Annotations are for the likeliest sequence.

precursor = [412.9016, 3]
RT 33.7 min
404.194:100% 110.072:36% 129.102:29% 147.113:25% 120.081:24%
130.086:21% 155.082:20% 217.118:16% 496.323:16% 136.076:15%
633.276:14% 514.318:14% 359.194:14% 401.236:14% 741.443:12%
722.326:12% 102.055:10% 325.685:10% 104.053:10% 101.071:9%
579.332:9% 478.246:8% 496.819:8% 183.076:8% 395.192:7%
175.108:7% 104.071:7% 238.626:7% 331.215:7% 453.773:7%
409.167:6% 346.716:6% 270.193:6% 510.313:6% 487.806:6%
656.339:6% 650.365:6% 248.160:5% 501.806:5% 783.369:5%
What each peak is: 104.053 is imm. M, 110.072 is imm. H, 129.102 is y1-H2O, 130.086 is y1-NH3, 147.113 is y1, 270.193 is b2, 359.194 is y3, 401.236 is b3, 478.246 is y4-H2O, 514.318 is b4, 741.443 is b6
Peptide candidates:
1. RIMLLNHPDK (95%)
Mods: none
Error: +1.7 ppm
Matched intensity: 34%
Observed mass: 1235.683 Da
Residues whose order the peaks leave open: R1-I2, L5-N6, P8-D9

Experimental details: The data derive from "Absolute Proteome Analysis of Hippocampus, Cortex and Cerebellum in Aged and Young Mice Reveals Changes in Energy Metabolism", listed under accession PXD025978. Sample organism: Mus musculus. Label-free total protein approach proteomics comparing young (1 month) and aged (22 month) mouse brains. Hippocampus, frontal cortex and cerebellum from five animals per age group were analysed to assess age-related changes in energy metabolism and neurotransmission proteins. Protein digestion was performed with trypsin. These are HCD spectra acquired on Q Exactive HF.